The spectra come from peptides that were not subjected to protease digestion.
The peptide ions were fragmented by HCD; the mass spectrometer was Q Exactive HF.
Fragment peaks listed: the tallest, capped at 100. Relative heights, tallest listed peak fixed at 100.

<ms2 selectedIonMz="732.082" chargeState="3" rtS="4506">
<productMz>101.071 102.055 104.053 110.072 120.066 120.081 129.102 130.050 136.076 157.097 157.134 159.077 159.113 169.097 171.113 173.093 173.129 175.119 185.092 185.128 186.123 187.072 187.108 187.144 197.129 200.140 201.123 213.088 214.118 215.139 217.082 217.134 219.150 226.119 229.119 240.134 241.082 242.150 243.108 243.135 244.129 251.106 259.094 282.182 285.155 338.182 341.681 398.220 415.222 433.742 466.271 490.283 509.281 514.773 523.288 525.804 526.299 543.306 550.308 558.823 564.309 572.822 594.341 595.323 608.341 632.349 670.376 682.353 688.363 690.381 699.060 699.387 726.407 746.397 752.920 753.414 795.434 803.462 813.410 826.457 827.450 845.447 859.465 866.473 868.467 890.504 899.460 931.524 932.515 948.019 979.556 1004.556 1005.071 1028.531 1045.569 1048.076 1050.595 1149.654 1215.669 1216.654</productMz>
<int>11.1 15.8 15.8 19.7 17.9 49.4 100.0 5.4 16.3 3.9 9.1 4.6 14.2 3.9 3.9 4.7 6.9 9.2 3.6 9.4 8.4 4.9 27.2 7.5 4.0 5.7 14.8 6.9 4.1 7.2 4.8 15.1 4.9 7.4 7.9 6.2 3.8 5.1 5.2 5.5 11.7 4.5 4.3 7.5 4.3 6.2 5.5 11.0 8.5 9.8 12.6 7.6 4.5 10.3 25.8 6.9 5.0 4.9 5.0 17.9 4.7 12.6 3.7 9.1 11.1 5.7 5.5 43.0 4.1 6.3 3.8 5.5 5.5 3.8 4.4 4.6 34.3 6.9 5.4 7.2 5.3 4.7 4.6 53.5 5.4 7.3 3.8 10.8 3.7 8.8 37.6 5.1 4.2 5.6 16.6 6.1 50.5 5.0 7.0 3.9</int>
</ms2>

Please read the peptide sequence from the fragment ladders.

The uncharged mass of the precursor at m/z 732.082 (3+) is 2193.224 Da.

Series: y; read from: C-terminus; start: water plus a proton (19.018):
y1 175.119: +156.101 = R
y2 338.182: +163.063 = Y
y3 466.271: +128.089 = K
y4 595.323: +129.052 = E
y5 682.353: +87.030 = S
y6 795.434: +113.081 = L/I
y7 866.473: +71.039 = A
y8 979.556: +113.083 = L/I
y9 1050.595: +71.039 = A
y10 1149.654: +99.059 = V
From the final y ion to the full peptide (MH+): 1044.58 = an unread stretch

b ions read from the N-terminal end; the starting point is a proton (1.007):
b2 187.108: +186.101 = a gap (could be S + V, in either order)
b4 415.222: +228.114 = a gap (could be D + L/I, or E + V, in either order)
b5 543.306: +128.084 = K
b6 690.381: +147.075 = F
b7 803.462: +113.081 = L/I
b8 931.524: +128.062 = Q
b9 1045.569: +114.045 = N
b11 1215.669: +170.100 = a gap (could be A + V, or G + L/I, in either order)

Result: [186.101][228.114]KFLQNVALALSEKYR, incomplete where a mass is shown. Leu and Ile weigh the same, so both are written L.

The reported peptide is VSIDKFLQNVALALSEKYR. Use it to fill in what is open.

The gap of 186.101 is VS, calculated 186.100.
The gap of 228.114 is ID, calculated 228.111.
Total: 2193.216 Da calculated, 2193.224 Da from the precursor.

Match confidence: very high
Assignments:
175.119 → y1
338.182 → y2
466.271 → y3
595.323 → y4
682.353 → y5
341.681 → y5²⁺
795.434 → y6
398.220 → y6²⁺
866.473 → y7
433.742 → y7²⁺
979.556 → y8
490.283 → y8²⁺
1050.595 → y9
525.804 → y9²⁺
1149.654 → y10
632.349 → y11²⁺
752.920 → y13²⁺
826.457 → y14²⁺
890.504 → y15²⁺
948.019 → y16²⁺
1004.556 → y17²⁺
1048.076 → y18²⁺
699.060 → y18³⁺
187.108 → b2
415.222 → b4
543.306 → b5
690.381 → b6
803.462 → b7
931.524 → b8
1045.569 → b9
523.288 → b9²⁺
572.822 → b10²⁺
1215.669 → b11
608.341 → b11²⁺
169.097 → b2-H2O
282.182 → b3-H2O
1028.531 → b9-NH3
514.773 → b9-NH3²⁺
564.309 → b10-NH3²⁺
159.113 → a2
726.407 → precursor-NH3³⁺
157.134 → internal AL-CO
171.113 → internal VA
173.129 → internal SI-CO
185.128 → internal AL
186.123 → internal NV-CO
201.123 → internal SI
214.118 → internal NV
217.082 → internal SE
229.119 → internal ID
242.150 → internal LQ
243.108 → internal QN
244.129 → internal DK
285.155 → internal NVA
101.071 → Q immonium
102.055 → E immonium
120.081 → F immonium
136.076 → Y immonium